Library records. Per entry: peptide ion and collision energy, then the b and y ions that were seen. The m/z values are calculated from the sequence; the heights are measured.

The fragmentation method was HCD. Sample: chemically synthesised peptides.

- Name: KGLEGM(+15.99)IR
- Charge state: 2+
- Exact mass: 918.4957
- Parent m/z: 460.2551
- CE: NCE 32
175.119(110) <y1>
186.124(60) <b2>
243.140(10) <b5²⁺>
288.203(20) <y2>
299.208(40) <b3>
428.250(999) <b4>
492.260(160) <y4>
621.302(180) <y5>
632.307(10) <b6>
734.387(130) <y6>
745.391(20) <b7>
791.408(559) <y7>

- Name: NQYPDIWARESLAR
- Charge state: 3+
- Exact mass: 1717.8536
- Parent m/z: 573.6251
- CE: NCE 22
243.109(320) <b2>
401.730(20) <y7²⁺>
406.172(140) <b3>
494.770(60) <y8²⁺>
551.312(70) <y9²⁺>
608.825(30) <y10²⁺>
657.352(999) <y11²⁺>
738.883(829) <y12²⁺>
802.913(20) <y13²⁺>

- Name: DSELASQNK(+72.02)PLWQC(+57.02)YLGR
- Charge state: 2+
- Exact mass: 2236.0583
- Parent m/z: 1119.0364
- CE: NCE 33
175.119(999) <y1>
203.066(8) <b2>
232.140(16) <y2>
332.109(33) <b3>
445.193(11) <b4>
1045.480(18) <b9>
2005.932(43) <b16>

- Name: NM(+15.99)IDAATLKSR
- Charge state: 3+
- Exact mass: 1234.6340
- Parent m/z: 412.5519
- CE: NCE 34
175.119(529) <y1>
195.627(60) <y3²⁺>
252.169(140) <y4²⁺>
262.086(290) <b2>
262.151(480) <y2>
302.692(260) <y5²⁺>
338.211(240) <y6²⁺>
373.730(420) <y7²⁺>
390.246(979) <y3>
431.243(999) <y8²⁺>
487.785(180) <y9²⁺>
490.197(30) <b4>
503.330(619) <y4>
604.378(589) <y5>
675.415(320) <y6>
746.452(270) <y7>
861.479(320) <y8>